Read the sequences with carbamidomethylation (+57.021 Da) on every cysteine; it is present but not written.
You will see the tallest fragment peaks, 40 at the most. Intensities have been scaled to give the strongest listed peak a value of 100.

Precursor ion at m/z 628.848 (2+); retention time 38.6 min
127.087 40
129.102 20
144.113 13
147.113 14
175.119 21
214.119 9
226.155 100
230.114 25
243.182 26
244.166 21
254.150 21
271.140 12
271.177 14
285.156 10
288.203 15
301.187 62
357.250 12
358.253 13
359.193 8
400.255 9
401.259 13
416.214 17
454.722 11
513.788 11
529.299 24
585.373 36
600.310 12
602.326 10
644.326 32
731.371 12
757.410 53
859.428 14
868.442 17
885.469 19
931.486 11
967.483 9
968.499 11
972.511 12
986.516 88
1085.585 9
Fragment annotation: y1 +K 147.113 | y2 +P 244.166 | y3 +G 301.187 | y4 +D 416.214 | y5 +L 529.299 | y6 +D 644.326 | y7 +L 757.410 | y8 +Q 885.469 | y9 +T 986.516 | y10 +V 1085.585 | b2 +[Carbamyl]-KV 271.177 | y1-H2O 129.102 | y2-H2O 226.155 | y8-NH3 868.442 | y9-H2O 968.499 | b2-NH3 254.150 | a1 144.113 | a2 243.182 | int. TQ 230.114
Suggested sequence: [Carbamyl]-KVTQLDLDGPK
Estimated confidence: 99%
Calculated monoisotopic mass: 1255.6772 Da
Matched intensity: 66%
Bond coverage: 10 of 10
Source protein: 28 kDa heat- and acid-stable phosphoprotein (PDAP1, Q13442)
Protein's organism: Homo sapiens
Precursor neutral mass: 1255.681 Da
Order not shown by the fragments: none

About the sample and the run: Material from Homo sapiens was analysed. Recorded for this sample: clinical group: histologically normal; time: adult; material: CD4+ T cells; extract: basic reversed-phase peptide fractionation; method: basic reversed-phase fractionation, LTQ Orbitrap Elite; fraction: 14. Cleavage enzyme: trypsin. Tandem mass spectra were obtained by HCD.